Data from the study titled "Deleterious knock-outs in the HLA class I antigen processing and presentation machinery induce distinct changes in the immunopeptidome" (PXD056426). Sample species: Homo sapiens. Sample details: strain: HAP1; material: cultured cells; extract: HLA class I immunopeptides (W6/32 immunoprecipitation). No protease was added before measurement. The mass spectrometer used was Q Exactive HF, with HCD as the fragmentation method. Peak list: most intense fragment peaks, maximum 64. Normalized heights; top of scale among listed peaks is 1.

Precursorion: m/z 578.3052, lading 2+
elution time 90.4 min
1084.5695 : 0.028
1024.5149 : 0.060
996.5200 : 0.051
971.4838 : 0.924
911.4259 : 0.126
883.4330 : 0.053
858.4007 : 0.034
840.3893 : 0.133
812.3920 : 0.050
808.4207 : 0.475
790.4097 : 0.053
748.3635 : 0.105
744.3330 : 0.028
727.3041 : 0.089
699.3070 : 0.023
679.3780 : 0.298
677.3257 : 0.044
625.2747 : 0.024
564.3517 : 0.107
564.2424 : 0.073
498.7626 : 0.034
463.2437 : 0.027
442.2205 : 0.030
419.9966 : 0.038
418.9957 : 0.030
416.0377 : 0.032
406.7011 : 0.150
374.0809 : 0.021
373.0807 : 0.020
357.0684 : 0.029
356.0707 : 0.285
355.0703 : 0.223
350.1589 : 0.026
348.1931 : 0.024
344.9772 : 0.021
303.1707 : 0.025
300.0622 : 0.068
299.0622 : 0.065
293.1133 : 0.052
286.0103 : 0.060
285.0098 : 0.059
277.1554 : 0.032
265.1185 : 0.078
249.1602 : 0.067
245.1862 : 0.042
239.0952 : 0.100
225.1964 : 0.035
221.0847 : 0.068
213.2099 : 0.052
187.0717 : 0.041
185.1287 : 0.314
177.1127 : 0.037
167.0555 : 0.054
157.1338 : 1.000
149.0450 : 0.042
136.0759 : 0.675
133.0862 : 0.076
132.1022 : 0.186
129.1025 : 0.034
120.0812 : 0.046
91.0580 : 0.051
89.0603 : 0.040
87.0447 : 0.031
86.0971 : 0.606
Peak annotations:
ion	m/z
imm(L/I)	86.0971
y1	132.1022
imm(Y)	136.0759
a2	157.1338
b2	185.1287
y2	245.1862
internal LY-CO	249.1602
internal YE-CO	265.1185
internal LY	277.1554
internal YE	293.1133
b3	348.1931
internal YEDR	564.2424
y4	564.3517
y5	679.3780
b6	748.3635
y6-H2O	790.4097
y6	808.4207
a7	883.4330
b7	911.4259
y7	971.4838
a8	996.5200
b8	1024.5149
y8	1084.5695
Candidate: ALYEDRYLL (0.99)
Calculated mass: 1154.5972 Da; Bonds covered: 8 of 8; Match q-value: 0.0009; Source protein: Argininosuccinate synthase (ASS1, P00966); Residues: 81-89; Observed mass: 1154.596 Da